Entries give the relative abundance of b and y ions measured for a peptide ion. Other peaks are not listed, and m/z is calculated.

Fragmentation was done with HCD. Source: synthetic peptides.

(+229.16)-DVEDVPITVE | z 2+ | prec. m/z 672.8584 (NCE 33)
148.060 <80>[y1] 247.129 <130>[y2] 345.197 <20>[b1]
348.177 <50>[y3] 444.266 <30>[b2] 558.313 <60>[y5]
573.308 <30>[b3] 688.335 <530>[b4] 787.404 <1000>[b5]
884.456 <60>[b6] 997.540 <120>[b7] 1098.588 <40>[b8]

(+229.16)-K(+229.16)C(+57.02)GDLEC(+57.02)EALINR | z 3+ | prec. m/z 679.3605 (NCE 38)
175.119 <370>[y1] 289.162 <90>[y2] 294.218 <60>[b1++]
374.233 <40>[b2++] 402.246 <80>[y3] 402.744 <40>[b3++]
460.257 <1000>[b4++] 515.330 <60>[y4] 516.799 <100>[b5++]
581.321 <210>[b6++] 586.367 <170>[y5] 661.336 <90>[b7++]
715.410 <50>[y6] 725.857 <210>[b8++] 761.376 <230>[b9++]
817.918 <60>[b10++] 875.440 <100>[y7] 919.507 <30>[b4]
931.481 <40>[b12++] 1004.483 <40>[y8] 1117.567 <90>[y9]
1289.615 <10>[y11] 1449.646 <10>[y12]

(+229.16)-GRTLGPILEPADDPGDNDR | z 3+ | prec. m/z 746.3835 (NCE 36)
175.119 <170>[y1] 222.150 <10>[b2++] 290.146 <10>[y2]
337.149 <10>[y6++] 357.727 <30>[b5++] 404.189 <160>[y3]
406.253 <70>[b6++] 462.795 <160>[b7++] 519.337 <180>[b8++]
536.221 <50>[y10++] 576.237 <20>[y5] 583.858 <370>[b9++]
632.385 <60>[b10++] 667.903 <30>[b11++] 673.290 <1000>[y6]
714.446 <40>[b5] 725.417 <140>[b12++] 782.930 <370>[b13++]
788.317 <70>[y7] 903.344 <40>[y8] 917.481 <20>[b16++]
924.583 <60>[b7] 974.381 <40>[y9] 1032.016 <20>[b18++]
1037.667 <50>[b8] 1071.434 <180>[y10] 1166.709 <120>[b9]
1200.476 <30>[y11] 1313.560 <20>[y12]

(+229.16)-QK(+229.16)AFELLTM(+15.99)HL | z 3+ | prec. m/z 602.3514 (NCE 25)
120.081 <47>[F immonium] 269.161 <698>[y2] 393.766 <47>[b3++]
416.196 <93>[y3] 467.300 <93>[b4++] 517.244 <70>[y4]
531.821 <233>[b5++] 588.363 <372>[b6++] 630.328 <47>[y5]
644.905 <488>[b7++] 695.429 <675>[b8++] 743.412 <47>[y6]
768.947 <1000>[b9++] 837.476 <70>[b10++] 872.455 <47>[y7]

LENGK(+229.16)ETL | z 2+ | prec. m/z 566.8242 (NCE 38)
132.102 <221>[y1] 233.150 <338>[y2] 243.134 <792>[b2]
719.450 <104>[y4] 771.456 <143>[b5] 776.472 <610>[y5]
890.514 <1000>[y6] 900.499 <65>[b6] 1001.547 <91>[b7]
1019.557 <169>[y7]

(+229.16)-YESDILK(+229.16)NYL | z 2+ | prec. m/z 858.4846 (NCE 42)
393.234 <250>[b1] 522.276 <220>[b2] 609.308 <70>[b3]
654.384 <80>[b7++] 711.406 <60>[b8++] 724.335 <1000>[b4]
766.466 <140>[y4] 792.937 <10>[b9++] 837.419 <260>[b5]
879.550 <80>[y5] 950.503 <140>[b6] 992.634 <40>[y6]
1107.661 <10>[y7] 1194.693 <20>[y8] 1323.736 <10>[y9]

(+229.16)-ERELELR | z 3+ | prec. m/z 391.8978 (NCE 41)
175.119 <1000>[y1] 258.161 <210>[b2++] 288.203 <560>[y2]
322.682 <240>[b3++] 359.213 <240>[b1] 379.224 <110>[b4++]
408.240 <60>[y6++] 417.246 <330>[y3] 443.745 <160>[b5++]
500.287 <60>[b6++] 515.314 <10>[b2] 530.330 <230>[y4]
644.357 <10>[b3] 659.372 <170>[y5] 757.441 <20>[b4]
886.483 <20>[b5]

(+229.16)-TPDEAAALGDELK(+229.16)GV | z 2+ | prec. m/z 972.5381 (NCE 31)
331.218 <1000>[b1] 532.366 <210>[y3] 543.298 <550>[b3]
645.450 <140>[y4] 672.340 <160>[b4] 743.377 <140>[b5]
774.492 <360>[y5] 807.433 <110>[y14++] 814.414 <160>[b6]
885.488 <600>[b13++] 889.519 <60>[y6] 913.999 <140>[b14++]
946.541 <320>[y7] 998.536 <160>[b8] 1055.557 <30>[b9]
1059.625 <150>[y8] 1130.662 <140>[y9] 1170.584 <170>[b10]
1201.699 <120>[y10] 1272.736 <90>[y11] 1299.627 <60>[b11]
1401.779 <160>[y12] 1412.711 <40>[b12] 1516.806 <20>[y13]
1613.858 <250>[y14]

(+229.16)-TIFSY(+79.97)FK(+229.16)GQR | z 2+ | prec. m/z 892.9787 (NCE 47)
175.119 <330>[y1] 303.178 <70>[y2] 331.218 <1000>[b1]
360.199 <190>[y3] 444.302 <370>[b2] 591.370 <170>[b3]
678.402 <160>[b4] 717.457 <40>[y4] 864.525 <30>[y5]
921.432 <20>[b5] 1068.500 <10>[b6] 1194.587 <10>[y7]

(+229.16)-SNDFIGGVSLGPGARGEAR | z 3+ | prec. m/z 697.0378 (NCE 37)
175.119 <360>[y1] 246.156 <460>[y2] 317.202 <100>[b1]
330.183 <10>[y6++] 375.199 <20>[y3] 407.220 <40>[y8++]
431.245 <90>[b2] 432.220 <140>[y4] 435.731 <50>[y9++]
492.273 <10>[y10++] 535.789 <20>[y11++] 546.272 <1000>[b3]
613.834 <10>[y13++] 642.344 <90>[y14++] 693.341 <570>[b4]
698.886 <30>[y15++] 772.421 <110>[y16++] 806.425 <170>[b5]
813.433 <20>[y8] 829.447 <30>[b15++] 829.934 <20>[y17++]
863.446 <130>[b6] 870.454 <40>[y9] 920.468 <320>[b7]
922.479 <30>[b17++] 957.997 <20>[b18++] 983.538 <20>[y10]
1019.536 <50>[b8] 1070.570 <50>[y11] 1106.568 <40>[b9]
1276.673 <10>[b11] 1283.682 <40>[y14] 1658.861 <10>[y17]

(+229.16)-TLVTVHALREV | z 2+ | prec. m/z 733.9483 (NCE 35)
331.218 <970>[b1] 403.230 <140>[y3] 440.776 <1000>[b6++]
444.302 <940>[b2] 476.295 <1000>[b7++] 516.314 <160>[y4]
532.837 <300>[b8++] 543.370 <590>[b3] 587.351 <340>[y5]
610.887 <690>[b9++] 644.418 <630>[b4] 675.409 <620>[b10++]
724.410 <550>[y6] 743.486 <920>[b5] 823.478 <290>[y7]
880.545 <260>[b6] 924.526 <780>[y8] 951.582 <130>[b7]
1023.595 <570>[y9] 1064.667 <80>[b8] 1136.679 <560>[y10]